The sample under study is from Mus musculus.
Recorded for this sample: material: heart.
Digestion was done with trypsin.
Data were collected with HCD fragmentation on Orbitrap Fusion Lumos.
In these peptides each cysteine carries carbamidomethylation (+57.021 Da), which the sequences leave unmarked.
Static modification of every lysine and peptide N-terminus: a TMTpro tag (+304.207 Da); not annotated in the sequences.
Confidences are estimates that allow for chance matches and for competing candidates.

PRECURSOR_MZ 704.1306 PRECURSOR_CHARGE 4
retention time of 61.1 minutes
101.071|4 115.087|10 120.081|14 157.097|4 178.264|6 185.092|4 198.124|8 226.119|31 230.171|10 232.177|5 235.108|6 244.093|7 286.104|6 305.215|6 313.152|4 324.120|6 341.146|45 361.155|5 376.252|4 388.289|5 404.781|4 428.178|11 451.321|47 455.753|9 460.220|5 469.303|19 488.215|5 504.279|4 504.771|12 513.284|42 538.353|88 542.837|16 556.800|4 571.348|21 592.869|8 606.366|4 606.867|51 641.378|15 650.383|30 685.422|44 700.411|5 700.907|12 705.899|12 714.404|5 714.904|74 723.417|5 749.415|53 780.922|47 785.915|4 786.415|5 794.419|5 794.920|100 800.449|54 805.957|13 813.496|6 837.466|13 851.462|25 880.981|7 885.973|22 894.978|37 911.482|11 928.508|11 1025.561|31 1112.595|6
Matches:
- AKEFGASECISPQDFSK (99%)
Calculated monoisotopic mass: 2812.4887 Da
Mass error: +1.6 ppm
Intensity explained: 80%
Bonds covered: 16 of 16
Protein: Alcohol dehydrogenase class-3 (Adh5, P28474)
Taxon: Mus musculus
Precursor neutral mass: 2812.493 Da
Assignments: 451.32 is y1, 538.35 is y2, 685.42 is y3, 800.45 is y4, 928.51 is y5, 1025.56 is y6, 513.28 is y6 2+, 1112.60 is y7, 556.80 is y7 2+, 376.25 is b1, 404.78 is b2 2+, 469.30 is b3 2+, 542.84 is b4 2+, 571.35 is b5 2+, 606.87 is b6 2+, 650.38 is b7 2+, 714.90 is b8 2+, 794.92 is b9 2+, 851.46 is b10 2+, 894.98 is b11 2+, 911.48 is y5-NH3, 455.75 is y5-H2O 2+, 504.28 is y6-H2O 2+, 504.77 is y6-NH3 2+, 641.38 is b7-H2O 2+, 705.90 is b8-H2O 2+, 785.92 is b9-H2O 2+, 885.97 is b11-H2O 2+, 157.10 is internal SP-CO, 185.09 is internal SP, 198.12 is internal PQ-CO, 226.12 is internal PQ, 235.11 is internal FS, 244.09 is internal QD, 313.15 is internal SPQ, 341.15 is internal PQD, 361.16 is internal CIS, 428.18 is internal SPQD, 488.22 is internal PQDF, 101.07 is immonium Q, 120.08 is immonium F, 305.22 is whole tag, 786.42 is b9-H2O 2+ isotope